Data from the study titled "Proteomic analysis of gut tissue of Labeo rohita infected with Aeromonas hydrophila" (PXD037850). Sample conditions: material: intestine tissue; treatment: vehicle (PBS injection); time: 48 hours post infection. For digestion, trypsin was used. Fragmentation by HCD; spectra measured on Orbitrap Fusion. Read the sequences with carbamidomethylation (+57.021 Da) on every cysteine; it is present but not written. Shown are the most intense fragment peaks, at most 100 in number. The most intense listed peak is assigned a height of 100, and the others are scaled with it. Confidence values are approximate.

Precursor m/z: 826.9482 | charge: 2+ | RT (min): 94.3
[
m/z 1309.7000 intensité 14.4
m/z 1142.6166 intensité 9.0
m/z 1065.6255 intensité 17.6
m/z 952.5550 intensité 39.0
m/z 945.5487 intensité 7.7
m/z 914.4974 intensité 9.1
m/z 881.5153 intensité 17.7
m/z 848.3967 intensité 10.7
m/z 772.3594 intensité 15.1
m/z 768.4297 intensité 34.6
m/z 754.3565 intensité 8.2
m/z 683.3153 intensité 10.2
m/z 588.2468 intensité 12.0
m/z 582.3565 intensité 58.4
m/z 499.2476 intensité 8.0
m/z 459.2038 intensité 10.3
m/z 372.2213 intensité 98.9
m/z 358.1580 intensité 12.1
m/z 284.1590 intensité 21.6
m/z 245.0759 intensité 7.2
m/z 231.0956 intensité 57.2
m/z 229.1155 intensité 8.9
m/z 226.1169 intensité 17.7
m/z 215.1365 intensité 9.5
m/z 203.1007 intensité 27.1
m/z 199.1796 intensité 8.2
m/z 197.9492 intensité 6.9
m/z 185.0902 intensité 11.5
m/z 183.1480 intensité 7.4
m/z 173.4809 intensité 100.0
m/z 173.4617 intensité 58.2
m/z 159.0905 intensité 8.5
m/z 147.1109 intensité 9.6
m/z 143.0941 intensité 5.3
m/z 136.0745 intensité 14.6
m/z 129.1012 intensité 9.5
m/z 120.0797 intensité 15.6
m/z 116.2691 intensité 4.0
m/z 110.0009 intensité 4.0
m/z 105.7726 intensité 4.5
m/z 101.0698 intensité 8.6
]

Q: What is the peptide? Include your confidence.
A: TELDEIALWPLPQK, firm, 99%

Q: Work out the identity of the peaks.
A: 101.0698 Q immonium | 129.1012 y1-H2O | 147.1109 y1 | 159.0905 W immonium | 203.1007 a2 | 226.1169 internal-PQ | 229.1155 internal-LD | 231.0956 b2 | 245.0759 internal-DE | 358.1580 internal-ELD | 372.2213 y3 | 459.2038 b4 | 582.3565 y5 | 588.2468 b5 | 683.3153 b6-H2O | 754.3565 b7-H2O | 768.4297 y6 | 772.3594 b7 | 881.5153 y7 | 952.5550 y8 | 1065.6255 y9 | 1309.7000 y11

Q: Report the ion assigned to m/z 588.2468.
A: m/z 588.2468 is identified as b5, representing the first 5 residues (TELDE), charge 1+.

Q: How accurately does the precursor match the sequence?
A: The deviation from the calculated m/z of 826.9483 is -0.2 ppm.

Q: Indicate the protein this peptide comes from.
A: Beta-hexosaminidase (ROHU_005274, A0A498N2V4), residues 30 to 43 (other genes whose proteins hold it: 2).